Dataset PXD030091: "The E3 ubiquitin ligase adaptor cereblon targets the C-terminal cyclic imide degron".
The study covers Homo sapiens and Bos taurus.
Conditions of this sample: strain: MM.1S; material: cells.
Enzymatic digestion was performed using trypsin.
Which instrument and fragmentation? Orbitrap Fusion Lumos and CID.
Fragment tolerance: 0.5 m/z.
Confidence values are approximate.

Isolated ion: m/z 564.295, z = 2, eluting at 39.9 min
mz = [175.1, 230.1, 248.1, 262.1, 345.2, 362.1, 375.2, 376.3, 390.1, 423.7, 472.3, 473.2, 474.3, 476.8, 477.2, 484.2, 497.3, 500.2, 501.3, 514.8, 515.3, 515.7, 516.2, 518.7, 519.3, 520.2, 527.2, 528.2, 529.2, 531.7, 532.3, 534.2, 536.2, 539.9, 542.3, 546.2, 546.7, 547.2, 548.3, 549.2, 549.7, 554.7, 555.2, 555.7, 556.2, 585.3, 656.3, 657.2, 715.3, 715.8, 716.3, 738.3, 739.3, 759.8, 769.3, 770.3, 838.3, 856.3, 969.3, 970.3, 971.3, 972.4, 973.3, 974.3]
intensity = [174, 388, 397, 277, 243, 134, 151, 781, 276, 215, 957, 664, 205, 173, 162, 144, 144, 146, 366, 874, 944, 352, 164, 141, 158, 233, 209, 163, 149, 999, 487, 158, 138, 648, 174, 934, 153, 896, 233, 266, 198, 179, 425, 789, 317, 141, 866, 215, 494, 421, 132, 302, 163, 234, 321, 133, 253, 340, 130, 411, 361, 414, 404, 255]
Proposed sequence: (tmt)-C(cam)HELSPR
Confidence: 0.95
Close rivals: n/a
PTMs: a TMT 6/10/11-plex tag on the N-terminus and carbamidomethylation on C1; Calculated monoisotopic mass: 1126.5756 Da; Share of listed intensity explained: 21%; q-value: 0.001; Source protein: Testin (TES, Q9UGI8); Neutral mass: 1126.575 Da
Explained peaks: 175.1: y1 | 362.1: a1 | 390.1: b1 | 472.3: y4 | 527.2: b2 | 555.2: p-H2O 2+ | 656.3: b3 | 657.2: b3 isotope | 738.3: y6 | 739.3: y6 isotope | 769.3: b4 | 770.3: b4 isotope | 838.3: b5-H2O | 856.3: b5